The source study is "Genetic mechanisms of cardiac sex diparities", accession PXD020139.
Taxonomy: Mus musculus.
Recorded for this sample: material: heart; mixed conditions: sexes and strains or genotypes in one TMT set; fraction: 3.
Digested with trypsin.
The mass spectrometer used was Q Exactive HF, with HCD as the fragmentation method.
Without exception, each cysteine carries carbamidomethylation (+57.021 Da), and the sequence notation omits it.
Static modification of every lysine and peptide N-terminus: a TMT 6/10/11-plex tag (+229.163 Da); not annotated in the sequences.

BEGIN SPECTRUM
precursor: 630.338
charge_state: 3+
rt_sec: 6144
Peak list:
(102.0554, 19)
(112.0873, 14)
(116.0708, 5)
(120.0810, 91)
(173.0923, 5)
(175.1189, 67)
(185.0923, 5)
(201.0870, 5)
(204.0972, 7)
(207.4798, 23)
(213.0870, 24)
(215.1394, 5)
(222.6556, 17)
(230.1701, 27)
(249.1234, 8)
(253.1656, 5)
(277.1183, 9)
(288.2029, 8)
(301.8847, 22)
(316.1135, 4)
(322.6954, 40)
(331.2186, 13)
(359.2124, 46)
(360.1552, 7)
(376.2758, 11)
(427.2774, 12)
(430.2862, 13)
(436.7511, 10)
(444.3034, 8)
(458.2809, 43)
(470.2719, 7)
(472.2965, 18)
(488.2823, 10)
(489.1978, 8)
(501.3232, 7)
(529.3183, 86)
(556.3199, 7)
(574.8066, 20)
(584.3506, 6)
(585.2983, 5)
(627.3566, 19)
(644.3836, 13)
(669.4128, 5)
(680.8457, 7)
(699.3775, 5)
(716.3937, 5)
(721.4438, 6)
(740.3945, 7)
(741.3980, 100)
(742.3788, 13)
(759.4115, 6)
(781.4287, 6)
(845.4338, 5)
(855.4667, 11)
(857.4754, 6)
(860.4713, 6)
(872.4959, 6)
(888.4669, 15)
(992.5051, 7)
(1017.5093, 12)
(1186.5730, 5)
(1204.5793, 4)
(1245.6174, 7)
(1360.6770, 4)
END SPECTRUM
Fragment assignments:
* 102.0554 = immonium E
* 112.0873 = immonium R-NH3
* 120.0810 = immonium F
* 173.0923 = int. AE-CO
* 175.1189 = y1
* 185.0923 = int. PD-CO
* 201.0870 = int. AE
* 213.0870 = int. PD
* 222.6556 = y3^2+
* 230.1701 = cleaved tag
* 249.1234 = int. FE-CO
* 277.1183 = int. FE
* 316.1135 = int. DAE
* 322.6954 = y5^2+
* 331.2186 = y2
* 359.2124 = b1
* 360.1552 = int. PDF
* 427.2774 = y3-NH3
* 430.2862 = a2
* 436.7511 = y7^2+
* 444.3034 = y3
* 458.2809 = b2
* 470.2719 = int. AELR
* 489.1978 = int. PDFE
* 501.3232 = a3
* 529.3183 = b3
* 556.3199 = y4-NH3
* 574.8066 = y9^2+
* 627.3566 = y5-NH3
* 644.3836 = y5
* 680.8457 = y11^2+
* 741.3980 = b5
* 742.3788 = y6-NH3
* 759.4115 = y6
* 855.4667 = y7-NH3
* 860.4713 = a6
* 872.4959 = y7
* 888.4669 = b6
* 1017.5093 = b7
* 1245.6174 = b9
* 1360.6770 = y11
Sequence: EVAPDFELDAELRR (99%)
Protein's organism: Mus musculus
Measured neutral mass: 1887.992 Da
Stretches of unproven order: P4-D5, A10-E11